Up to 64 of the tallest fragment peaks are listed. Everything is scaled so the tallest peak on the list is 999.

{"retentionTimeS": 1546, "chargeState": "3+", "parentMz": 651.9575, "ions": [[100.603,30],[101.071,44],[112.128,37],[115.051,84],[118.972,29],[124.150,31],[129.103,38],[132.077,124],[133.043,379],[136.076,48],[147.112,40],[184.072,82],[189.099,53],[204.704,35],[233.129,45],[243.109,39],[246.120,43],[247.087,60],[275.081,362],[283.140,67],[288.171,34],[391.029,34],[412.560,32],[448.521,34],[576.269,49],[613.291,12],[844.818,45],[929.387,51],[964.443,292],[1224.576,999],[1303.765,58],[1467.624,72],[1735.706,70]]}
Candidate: GGC[+57.0215]VGGGGQPYGC[+57.0215]TDEVRK (90%)
Mods: carbamidomethylation on C3 and carbamidomethylation on C13; Elemental formula: C78H124N26O29S2; Mass error: +1.9 ppm; Share of listed intensity explained: 71%; Bond coverage: 5 of 18; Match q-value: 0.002; Source protein: Hydrogenase, Fe-only (TPE_0919, S5ZTE2); Residues: 510-528; Measured neutral mass: 1952.851 Da; Order not shown by the fragments: V4-Q9, P10-Y11, G12-R18
Ions assigned:
* 147.112 = y1
* 964.443 = y8
* 1224.576 = y10
* 115.051 = b2
* 275.081 = b3
* 129.103 = y1-H2O
* 247.087 = a3
* 243.109 = internal-GGQ
* 283.140 = internal-GQP
* 101.071 = imm(Q)
* 133.043 = imm(C(cam))
* 136.076 = imm(Y)

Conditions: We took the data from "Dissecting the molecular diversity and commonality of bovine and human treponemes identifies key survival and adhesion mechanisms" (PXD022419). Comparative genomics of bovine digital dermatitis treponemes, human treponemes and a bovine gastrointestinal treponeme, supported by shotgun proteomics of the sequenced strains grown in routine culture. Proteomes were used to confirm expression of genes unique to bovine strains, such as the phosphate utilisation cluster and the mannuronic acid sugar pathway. The proteins were cleaved with trypsin. Which instrument? Q Exactive.